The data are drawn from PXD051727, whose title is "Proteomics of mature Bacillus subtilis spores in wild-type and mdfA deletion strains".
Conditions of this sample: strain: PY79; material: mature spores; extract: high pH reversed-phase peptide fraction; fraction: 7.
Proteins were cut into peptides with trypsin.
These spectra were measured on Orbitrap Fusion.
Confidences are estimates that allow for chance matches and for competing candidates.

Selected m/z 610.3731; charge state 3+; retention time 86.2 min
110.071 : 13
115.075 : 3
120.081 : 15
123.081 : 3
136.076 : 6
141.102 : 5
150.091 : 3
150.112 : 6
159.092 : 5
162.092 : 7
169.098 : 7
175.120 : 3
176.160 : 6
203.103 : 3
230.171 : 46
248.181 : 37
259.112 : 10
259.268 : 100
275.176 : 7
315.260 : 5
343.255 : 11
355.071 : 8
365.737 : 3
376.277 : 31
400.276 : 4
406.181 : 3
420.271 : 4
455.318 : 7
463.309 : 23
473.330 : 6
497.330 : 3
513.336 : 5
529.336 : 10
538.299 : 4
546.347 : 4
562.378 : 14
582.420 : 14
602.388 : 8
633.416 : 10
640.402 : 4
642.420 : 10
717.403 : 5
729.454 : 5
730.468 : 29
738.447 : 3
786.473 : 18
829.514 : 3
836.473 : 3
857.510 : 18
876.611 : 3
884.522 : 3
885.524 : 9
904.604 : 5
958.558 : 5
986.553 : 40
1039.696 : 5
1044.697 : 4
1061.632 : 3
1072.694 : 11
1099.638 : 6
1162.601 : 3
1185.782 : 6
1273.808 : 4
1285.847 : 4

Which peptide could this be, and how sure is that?
1. (tmt)-IWISGAELPAVSK(tmt) (fairly confident, 90%)

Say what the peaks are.
376.277 → y1 +K(tmt)
463.309 → y2 +S
562.378 → y3 +V
633.416 → y4 +A
730.468 → y5 +P
365.737 → y5++
343.255 → b1 +(tmt)-I
529.336 → b2 +W
642.420 → b3 +I
729.454 → b4 +S
786.473 → b5 +G
857.510 → b6 +A
986.553 → b7 +E
1099.638 → b8 +L
315.260 → a1
829.514 → a6
958.558 → a7
159.092 → imm. W
230.171 → intact tag

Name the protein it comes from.
Uncharacterized protein YjqA (yjqA, O34593), residues 93 to 105.

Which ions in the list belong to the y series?
y1, y2, y3, y4 and y5.

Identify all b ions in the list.
b1, b2, b3, b4, b5, b6, b7 and b8.

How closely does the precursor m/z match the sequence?
Taking 610.3694 as the calculated m/z, the error equals +6.0 ppm.